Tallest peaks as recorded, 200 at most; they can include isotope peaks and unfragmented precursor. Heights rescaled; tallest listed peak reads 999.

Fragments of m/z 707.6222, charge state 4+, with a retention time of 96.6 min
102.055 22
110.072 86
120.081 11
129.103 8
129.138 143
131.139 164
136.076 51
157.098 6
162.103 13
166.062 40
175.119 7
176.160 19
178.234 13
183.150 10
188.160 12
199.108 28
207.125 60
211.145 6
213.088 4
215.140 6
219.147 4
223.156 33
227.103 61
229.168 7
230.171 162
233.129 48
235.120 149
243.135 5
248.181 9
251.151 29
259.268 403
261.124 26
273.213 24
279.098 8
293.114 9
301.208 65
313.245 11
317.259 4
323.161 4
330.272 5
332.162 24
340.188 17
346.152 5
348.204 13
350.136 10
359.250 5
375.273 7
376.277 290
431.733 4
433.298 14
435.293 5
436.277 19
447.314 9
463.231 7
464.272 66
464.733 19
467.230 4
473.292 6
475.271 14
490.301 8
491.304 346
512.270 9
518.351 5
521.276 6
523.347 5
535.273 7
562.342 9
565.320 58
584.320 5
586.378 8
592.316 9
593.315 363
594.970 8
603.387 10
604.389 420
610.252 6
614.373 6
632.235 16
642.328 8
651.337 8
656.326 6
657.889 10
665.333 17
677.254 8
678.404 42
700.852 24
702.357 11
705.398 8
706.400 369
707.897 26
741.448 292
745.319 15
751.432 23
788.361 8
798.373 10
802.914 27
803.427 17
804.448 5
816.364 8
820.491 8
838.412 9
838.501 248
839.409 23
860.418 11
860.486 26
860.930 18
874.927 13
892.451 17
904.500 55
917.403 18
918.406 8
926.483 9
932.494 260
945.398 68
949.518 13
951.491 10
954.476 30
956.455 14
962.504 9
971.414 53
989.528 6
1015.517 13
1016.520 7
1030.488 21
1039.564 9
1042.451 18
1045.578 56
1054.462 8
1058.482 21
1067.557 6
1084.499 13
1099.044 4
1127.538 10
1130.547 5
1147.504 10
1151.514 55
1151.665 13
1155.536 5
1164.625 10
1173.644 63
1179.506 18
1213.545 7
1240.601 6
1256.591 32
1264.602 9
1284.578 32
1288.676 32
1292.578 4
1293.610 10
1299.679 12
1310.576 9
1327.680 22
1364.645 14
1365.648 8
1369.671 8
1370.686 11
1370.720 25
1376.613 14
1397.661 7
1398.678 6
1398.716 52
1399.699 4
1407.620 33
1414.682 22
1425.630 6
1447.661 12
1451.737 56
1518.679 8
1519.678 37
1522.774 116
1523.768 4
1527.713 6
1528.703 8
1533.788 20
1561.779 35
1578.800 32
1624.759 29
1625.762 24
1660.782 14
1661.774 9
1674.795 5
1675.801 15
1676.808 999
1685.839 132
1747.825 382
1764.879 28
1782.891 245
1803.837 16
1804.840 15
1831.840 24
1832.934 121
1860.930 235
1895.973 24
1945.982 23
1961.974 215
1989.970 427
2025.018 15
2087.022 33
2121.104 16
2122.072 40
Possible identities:
1. [TMT6plex]-AYELPELPYAYDALEPHIDK[TMT6plex] and a sodium ion in place of a proton (+21.982 Da), position not fixed by the fragments | probable, 90%
From protein: Superoxide dismutase [Mn] (sodA, P54375)
Protein positions: 2-21
Taxon: Bacillus subtilis
Interpreted peaks:
immonium E 102.055
immonium H 110.072
reporter 129.138
reporter 131.139
immonium Y 136.076
LP-CO internal 183.150
PE-CO internal 199.108
PH-CO internal 207.125
LP internal 211.145
EL-CO internal 215.140
HI-CO internal 223.156
PE internal 227.103
tag ion 230.171
PY-CO internal 233.129
PH internal 235.120
EL internal 243.135
HI internal 251.151
PY internal 261.124
a1 273.213
YE internal 293.114
b1 301.208
PYA internal 332.162
ELP internal 340.188
PHI internal 348.204
y1-NH3 359.250
y1 376.277
a2 436.277
PHID internal 463.231
b2 464.272
y2-H2O 473.292
y6-H2O 2+ 475.271
y2 491.304
a3 565.320
y3-H2O 586.378
b3 593.315
y13 3+ 594.970
y3 604.389
PYAYD[Cation:Na] internal 632.235
y4 741.448
y5-H2O 820.491
y5 838.501
a6 904.500
b6 932.494
b7 1045.578
y8 1151.665
y9 1288.676
y10 1451.737
y11 1522.774
y11 isotope 1523.768
b12 1676.808
y12 1685.839
y13-H2O 1764.879
y13 1782.891
a14 1832.934
b14 1860.930
y14 1895.973
a15 1961.974
b15 1989.970
y15 2025.018
b16 2087.022
y16 2122.072

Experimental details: Sample species: Bacillus subtilis PY79. Conditions of this sample: strain: PY79; material: mature spores; extract: high pH reversed-phase peptide fraction; fraction: 3. The protease here was trypsin. Acquisition instrument: Orbitrap Fusion.